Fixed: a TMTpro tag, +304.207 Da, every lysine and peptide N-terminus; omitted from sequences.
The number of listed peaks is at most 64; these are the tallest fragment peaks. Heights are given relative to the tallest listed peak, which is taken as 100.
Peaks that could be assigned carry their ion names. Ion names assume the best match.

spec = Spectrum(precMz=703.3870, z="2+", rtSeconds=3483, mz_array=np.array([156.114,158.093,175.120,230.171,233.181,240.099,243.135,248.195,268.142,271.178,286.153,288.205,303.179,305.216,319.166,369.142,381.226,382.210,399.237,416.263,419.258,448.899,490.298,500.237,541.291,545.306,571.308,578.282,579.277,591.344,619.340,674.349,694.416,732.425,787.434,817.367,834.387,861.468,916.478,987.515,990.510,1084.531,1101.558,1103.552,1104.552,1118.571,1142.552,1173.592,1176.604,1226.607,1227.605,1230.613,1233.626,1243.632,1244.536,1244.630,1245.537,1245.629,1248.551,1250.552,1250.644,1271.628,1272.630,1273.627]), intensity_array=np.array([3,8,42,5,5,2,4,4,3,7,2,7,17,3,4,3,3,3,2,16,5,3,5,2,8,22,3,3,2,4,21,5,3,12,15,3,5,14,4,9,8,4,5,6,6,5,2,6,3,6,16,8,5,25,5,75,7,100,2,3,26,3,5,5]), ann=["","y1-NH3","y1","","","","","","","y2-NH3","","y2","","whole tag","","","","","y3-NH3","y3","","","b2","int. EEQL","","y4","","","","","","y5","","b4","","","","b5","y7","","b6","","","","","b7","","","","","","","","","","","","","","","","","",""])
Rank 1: QGLEEEQLR (possible) / QGELEEQLR (possible)
Precursor neutral mass: 1404.759 Da

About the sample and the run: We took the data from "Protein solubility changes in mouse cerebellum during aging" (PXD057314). Material from Mus musculus was analysed. Experimental condition: run type: fraction series; material: cerebellum; fraction: 30. Cleaved with trypsin. The fragmentation method was HCD, and the measurements were made on Orbitrap Exploris 480.